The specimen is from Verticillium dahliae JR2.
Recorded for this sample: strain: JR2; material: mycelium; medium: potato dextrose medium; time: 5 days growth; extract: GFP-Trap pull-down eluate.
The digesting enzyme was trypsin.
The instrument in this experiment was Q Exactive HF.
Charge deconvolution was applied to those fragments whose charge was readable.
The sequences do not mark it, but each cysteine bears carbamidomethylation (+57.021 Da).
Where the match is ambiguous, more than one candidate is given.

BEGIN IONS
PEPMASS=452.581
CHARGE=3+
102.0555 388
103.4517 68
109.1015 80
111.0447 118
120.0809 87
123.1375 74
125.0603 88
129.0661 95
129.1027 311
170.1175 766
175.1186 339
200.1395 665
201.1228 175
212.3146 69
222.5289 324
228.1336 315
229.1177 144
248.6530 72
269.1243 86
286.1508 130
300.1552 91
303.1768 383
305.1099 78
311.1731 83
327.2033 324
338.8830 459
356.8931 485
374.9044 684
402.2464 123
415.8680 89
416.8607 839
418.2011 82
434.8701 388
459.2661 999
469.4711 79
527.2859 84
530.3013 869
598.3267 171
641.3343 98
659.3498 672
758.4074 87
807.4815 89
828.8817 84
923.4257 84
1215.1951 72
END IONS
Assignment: NLVEAAVEAGVQR [near certain]
Modified residues: none
Chemical formula: C57H98N18O20
Calculated mass: 1354.7205 Da
Intensity explained: 52%
Observed mass: 1354.721 Da
Order not shown by the fragments: N1-L2, E4-A5
Identified fragments:
y1 175.1186
y2 303.1768
y3 402.2464
y4 459.2661
y5 530.3013
y6 659.3498
y7 758.4074
b2 228.1336
b3 327.2033
b5 527.2859
b6 598.3267
y2-NH3 286.1508
y6-H2O 641.3343
a2 200.1395
internal-AG 129.0661
internal-VE-CO 201.1228
internal-VE 229.1177
internal-VEA 300.1552
immonium E 102.0555